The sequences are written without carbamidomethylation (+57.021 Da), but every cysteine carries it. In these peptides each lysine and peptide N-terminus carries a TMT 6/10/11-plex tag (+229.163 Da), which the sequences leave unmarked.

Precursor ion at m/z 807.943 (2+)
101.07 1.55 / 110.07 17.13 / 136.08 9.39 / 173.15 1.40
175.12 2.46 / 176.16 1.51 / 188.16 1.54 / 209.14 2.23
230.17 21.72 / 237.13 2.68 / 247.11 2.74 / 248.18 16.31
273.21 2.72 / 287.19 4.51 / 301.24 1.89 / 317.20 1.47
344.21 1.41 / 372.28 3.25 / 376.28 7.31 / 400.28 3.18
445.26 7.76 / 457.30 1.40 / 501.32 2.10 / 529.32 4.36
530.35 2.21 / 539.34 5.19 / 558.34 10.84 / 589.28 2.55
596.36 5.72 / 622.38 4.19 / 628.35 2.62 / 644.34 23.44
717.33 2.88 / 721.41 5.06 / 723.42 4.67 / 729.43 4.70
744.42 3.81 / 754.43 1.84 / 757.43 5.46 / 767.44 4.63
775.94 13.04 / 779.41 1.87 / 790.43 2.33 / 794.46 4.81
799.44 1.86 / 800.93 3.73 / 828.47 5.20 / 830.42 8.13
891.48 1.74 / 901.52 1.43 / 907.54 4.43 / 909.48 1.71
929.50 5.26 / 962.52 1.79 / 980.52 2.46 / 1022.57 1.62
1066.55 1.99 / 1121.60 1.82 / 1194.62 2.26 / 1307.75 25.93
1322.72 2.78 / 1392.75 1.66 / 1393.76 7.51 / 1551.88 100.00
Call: GLEDIATM(ox)YK 0.99
Bond coverage: 8 of 9
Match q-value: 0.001
Measured neutral mass: 1613.871 Da
Order taken from the database: T7-M8
Matched peaks: immonium Y = 136.08 | cleaved tag = 230.17 | b1 = 287.19 | a2 = 372.28 | y1 = 376.28 | b2 = 400.28 | a3 = 501.32 | b3 = 529.32 | y2 = 539.34 | y3-CH4SO = 622.38 | b4 = 644.34 | y4-CH4SO = 723.42 | a5 = 729.43 | b5 = 757.43 | p-CH4SO^2+ = 775.94 | y5-CH4SO = 794.46 | p-NH3^2+ = 799.44 | b6 = 828.47 | y6-CH4SO = 907.54 | y7-CH4SO = 1022.57

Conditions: Origin (species): Staphylococcus aureus. Sample details: tmt mix: ticagrelor doses and temperatures (2D thermal proteome profiling). The digesting enzyme was trypsin. The instrument in this experiment was Q Exactive.